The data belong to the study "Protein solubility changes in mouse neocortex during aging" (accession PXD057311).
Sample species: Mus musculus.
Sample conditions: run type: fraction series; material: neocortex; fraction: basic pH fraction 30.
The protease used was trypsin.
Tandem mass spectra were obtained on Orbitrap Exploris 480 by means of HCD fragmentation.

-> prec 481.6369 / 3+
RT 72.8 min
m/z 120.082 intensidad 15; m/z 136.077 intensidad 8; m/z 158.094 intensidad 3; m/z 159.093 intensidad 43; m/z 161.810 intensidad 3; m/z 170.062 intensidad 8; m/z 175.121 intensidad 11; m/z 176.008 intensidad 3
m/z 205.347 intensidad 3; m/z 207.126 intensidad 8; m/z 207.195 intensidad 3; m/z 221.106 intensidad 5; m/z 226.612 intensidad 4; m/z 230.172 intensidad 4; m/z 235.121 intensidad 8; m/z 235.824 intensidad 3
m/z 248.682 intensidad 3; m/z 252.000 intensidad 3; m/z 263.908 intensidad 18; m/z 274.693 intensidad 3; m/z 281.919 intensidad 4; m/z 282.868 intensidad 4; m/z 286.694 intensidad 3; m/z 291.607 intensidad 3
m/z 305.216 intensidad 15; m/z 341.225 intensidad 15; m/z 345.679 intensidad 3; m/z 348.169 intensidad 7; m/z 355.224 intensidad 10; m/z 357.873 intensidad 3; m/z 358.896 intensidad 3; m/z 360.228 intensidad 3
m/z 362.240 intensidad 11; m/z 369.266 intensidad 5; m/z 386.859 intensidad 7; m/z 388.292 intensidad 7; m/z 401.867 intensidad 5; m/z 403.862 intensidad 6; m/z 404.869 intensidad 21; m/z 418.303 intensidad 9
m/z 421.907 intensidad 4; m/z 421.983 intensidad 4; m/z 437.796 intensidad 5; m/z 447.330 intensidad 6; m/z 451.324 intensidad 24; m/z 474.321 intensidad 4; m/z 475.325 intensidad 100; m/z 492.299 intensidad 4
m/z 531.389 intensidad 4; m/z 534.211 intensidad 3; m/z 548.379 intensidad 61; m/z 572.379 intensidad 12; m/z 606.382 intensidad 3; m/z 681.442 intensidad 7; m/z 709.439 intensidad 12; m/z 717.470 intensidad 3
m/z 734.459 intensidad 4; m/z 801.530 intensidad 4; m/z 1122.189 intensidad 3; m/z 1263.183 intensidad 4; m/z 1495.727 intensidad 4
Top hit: [TMTpro]-GLPHWPK[TMTpro]
Conf.: 98%
Not ruled out: none
Modifications: a TMTpro tag on the N-terminus and a TMTpro tag on K7
Chemical formula: C57[13C]14H109N13[15N]4O14
Precursor error: +13.7 ppm
Bonds covered: 6 of 6
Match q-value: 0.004
From protein: Carboxylesterase 1F (Ces1f, Q91WU0)
Location: 511-517
Peak labels:
159.093 → W immonium
207.126 → int. PH-CO
235.121 → int. PH
274.693 → y2++
305.216 → cleaved tag
355.224 → b4++
362.240 → b1
447.330 → a2
451.324 → y1
475.325 → b2
548.379 → y2
572.379 → b3
681.442 → a4
709.439 → b4
734.459 → y3